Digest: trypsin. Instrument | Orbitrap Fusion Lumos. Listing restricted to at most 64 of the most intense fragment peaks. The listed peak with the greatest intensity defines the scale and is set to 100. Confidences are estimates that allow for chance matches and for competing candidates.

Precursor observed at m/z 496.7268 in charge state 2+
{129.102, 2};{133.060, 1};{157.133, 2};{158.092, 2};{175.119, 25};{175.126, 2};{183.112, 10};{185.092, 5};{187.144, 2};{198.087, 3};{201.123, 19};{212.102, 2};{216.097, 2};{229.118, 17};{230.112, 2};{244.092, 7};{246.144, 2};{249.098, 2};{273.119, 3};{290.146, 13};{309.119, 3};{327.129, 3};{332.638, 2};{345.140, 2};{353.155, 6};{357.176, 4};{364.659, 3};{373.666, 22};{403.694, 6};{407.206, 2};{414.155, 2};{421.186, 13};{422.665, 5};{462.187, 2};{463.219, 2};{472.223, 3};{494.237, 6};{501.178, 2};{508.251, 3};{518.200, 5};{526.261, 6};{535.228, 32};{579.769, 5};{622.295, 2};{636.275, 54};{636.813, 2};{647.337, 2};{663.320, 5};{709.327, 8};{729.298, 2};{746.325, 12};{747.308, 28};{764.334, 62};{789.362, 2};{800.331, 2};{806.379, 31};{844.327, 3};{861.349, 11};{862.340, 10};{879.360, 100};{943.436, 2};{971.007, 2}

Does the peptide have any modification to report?
No modification to report.

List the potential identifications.
IDQTNMDR [high]

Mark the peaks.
[(158.09, "y1-NH3"), (175.12, "y1"), (198.09, "int TN-H2O"), (201.12, "a2"), (212.10, "int QT-H2O"), (216.10, "int TN"), (229.12, "b2"), (230.11, "int QT"), (244.09, "int DQ"), (273.12, "y2-NH3"), (290.15, "y2"), (327.13, "int DQT-H2O"), (345.14, "int DQT"), (357.18, "b3"), (373.67, "y6-H2O 2+"), (421.19, "y3"), (518.20, "y4-NH3"), (535.23, "y4"), (636.28, "y5"), (746.33, "y6-H2O"), (747.31, "y6-NH3"), (764.33, "y6"), (861.35, "y7-H2O"), (862.34, "y7-NH3"), (879.36, "y7")]

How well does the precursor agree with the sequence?
Error in ppm: -0.2 (calculated m/z 496.7269).

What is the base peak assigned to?
m/z 879.360 is assigned as y7, that is, the last 7 residues (DQTNMDR), charge 1+.

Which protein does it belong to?
Threonine dehydratase (SS50377_22948, A0A9P8LW22), residues 114 to 121; the same sequence is also encoded elsewhere (other genes: 2).